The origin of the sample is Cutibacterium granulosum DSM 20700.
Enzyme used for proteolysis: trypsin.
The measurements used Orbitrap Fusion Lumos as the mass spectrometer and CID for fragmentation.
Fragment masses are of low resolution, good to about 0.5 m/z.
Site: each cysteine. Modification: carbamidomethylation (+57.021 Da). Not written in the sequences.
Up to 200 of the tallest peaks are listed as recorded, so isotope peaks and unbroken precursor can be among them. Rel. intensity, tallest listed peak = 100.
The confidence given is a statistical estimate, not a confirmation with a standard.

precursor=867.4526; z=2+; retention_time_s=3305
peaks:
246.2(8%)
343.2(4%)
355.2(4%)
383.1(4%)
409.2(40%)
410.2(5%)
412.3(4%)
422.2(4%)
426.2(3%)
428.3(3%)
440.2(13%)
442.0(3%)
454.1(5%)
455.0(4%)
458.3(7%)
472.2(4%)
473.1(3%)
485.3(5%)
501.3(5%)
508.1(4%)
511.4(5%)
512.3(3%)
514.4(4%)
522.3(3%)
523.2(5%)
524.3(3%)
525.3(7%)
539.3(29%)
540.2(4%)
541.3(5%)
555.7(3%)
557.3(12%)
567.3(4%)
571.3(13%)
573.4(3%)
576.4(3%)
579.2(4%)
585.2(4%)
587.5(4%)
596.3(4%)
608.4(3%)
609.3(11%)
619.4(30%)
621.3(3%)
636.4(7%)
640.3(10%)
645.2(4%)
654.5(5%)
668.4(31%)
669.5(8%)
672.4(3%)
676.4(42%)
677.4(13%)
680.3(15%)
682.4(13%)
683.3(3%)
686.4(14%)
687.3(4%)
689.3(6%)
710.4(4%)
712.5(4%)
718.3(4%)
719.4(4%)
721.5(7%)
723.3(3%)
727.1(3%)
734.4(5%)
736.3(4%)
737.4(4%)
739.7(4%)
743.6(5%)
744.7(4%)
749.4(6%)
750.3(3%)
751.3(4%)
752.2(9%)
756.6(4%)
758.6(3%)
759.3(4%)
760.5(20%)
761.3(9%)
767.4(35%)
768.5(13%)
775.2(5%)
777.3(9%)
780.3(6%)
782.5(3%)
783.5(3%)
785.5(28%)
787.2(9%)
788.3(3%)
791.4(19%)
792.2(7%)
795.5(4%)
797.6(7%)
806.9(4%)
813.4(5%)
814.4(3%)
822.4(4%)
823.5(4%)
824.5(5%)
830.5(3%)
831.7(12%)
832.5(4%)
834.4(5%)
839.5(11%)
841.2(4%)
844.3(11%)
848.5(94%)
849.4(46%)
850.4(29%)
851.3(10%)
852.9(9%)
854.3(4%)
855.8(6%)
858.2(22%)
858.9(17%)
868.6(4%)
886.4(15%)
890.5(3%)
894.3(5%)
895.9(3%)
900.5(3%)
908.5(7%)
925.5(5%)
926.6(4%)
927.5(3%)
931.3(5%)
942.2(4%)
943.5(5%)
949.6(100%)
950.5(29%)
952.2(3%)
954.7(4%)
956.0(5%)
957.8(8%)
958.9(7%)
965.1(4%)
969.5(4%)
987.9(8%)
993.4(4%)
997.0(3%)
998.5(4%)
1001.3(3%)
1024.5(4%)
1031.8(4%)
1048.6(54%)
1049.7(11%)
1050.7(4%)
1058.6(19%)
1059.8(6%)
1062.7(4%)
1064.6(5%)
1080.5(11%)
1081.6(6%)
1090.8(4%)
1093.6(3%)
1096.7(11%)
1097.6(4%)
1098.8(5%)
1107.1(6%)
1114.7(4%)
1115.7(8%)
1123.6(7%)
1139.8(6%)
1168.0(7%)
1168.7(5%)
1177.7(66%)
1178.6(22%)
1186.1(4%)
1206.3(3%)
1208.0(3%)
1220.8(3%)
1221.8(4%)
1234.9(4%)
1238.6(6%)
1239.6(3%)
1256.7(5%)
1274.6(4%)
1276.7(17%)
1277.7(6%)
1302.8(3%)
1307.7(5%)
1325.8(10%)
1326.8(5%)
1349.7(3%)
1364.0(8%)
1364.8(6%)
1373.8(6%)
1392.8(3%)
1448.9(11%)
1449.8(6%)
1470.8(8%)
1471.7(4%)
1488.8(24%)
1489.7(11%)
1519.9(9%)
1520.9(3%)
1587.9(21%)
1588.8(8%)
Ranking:
1) TIAGDVEVTGDGPLYVK (confidence 99%)
Calculated mass: 1732.8883 Da
Precursor error: +1.3 ppm
Explained intensity: 56%
Cleavages seen: 14 of 16
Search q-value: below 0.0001
Source protein: 30S ribosomal protein S30 (H641_02287, U1FF52)
Residues: 128-144
Order not shown by the fragments: T1-I2, P13-L14
Ion assignments: {"949.6": "y9", "848.5": "y8", "1177.7": "y11", "1048.6": "y10", "849.4": "y8 iso1", "676.4": "y6", "409.2": "y3", "767.4": "b8-H2O", "668.4": "b7-H2O", "619.4": "y5", "539.3": "b6-H2O", "950.5": "y9 iso1", "785.5": "b8", "1488.8": "b15", "1178.6": "y11 iso1", "1587.9": "b16", "760.5": "y15^2", "791.4": "y7", "1058.6": "b11", "1276.7": "y12", "886.4": "b9", "686.4": "b7", "440.2": "b5-H2O", "677.4": "y6 iso1", "768.5": "b8-H2O iso1", "557.3": "b6", "1489.7": "b15 iso1", "1448.9": "y14", "1049.7": "y10 iso1", "1325.8": "b14", "1519.9": "y15", "246.2": "y2", "1115.7": "b12", "1588.8": "b16 iso1", "1470.8": "b15-H2O", "669.5": "b7-H2O iso1", "458.3": "b5", "1449.8": "y14 iso1", "1059.8": "b11 iso1", "1277.7": "y12 iso1", "1307.7": "b14-H2O", "943.5": "b10", "410.2": "y3 iso1", "925.5": "b10-H2O", "1326.8": "b14 iso1", "687.3": "b7 iso1", "540.2": "b6-H2O iso1", "343.2": "b4", "1471.7": "b15-H2O iso1", "1520.9": "y15 iso1", "830.5": "y8-H2O"}